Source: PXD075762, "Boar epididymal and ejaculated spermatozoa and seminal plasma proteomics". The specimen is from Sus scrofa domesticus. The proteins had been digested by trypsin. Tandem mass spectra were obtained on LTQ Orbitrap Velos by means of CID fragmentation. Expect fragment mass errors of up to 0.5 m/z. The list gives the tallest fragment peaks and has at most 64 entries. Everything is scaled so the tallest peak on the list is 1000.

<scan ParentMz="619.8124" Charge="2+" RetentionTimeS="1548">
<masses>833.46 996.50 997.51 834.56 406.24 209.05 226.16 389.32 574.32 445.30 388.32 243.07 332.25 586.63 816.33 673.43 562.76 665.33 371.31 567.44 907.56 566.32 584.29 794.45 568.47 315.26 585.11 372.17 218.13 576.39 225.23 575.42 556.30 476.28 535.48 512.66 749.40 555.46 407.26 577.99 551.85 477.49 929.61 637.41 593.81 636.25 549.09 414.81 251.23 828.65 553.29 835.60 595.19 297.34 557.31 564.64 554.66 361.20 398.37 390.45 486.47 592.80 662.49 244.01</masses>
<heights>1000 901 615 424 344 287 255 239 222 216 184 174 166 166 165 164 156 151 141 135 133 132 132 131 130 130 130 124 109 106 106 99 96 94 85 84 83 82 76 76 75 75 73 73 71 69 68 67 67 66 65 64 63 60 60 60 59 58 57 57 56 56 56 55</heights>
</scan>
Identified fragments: y(2) at 218.13 | y(3) at 332.25 | y(4) at 445.30 | y(5) at 574.32 | y(6) at 673.43 | y(7) at 833.46 | y(8) at 996.50 | y(9)++ at 562.76 | b(2) at 243.07 | b(3) at 406.24 | b(4) at 566.32 | b(5) at 665.33 | b(6) at 794.45 | b(7) at 907.56 | y(3)-NH3 at 315.26 | y(5)-H2O at 556.30 | b(2)-H2O at 225.23 | b(2)-NH3 at 226.16 | b(3)-H2O at 388.32 | a(5) at 637.41 | b(3) M+1 at 407.26 | y(5) M+1 at 575.42 | y(7) M+1 at 834.56 | y(8) M+1 at 997.51
Hits:
1. NKYC[Carbamidomethyl]VEINAK (secure, 99%)
Formula: C53H87N15O17S | Monoisotopic mass: 1237.6125 Da | Error: -1.8 ppm | Residues the ladder does not order: A9-K10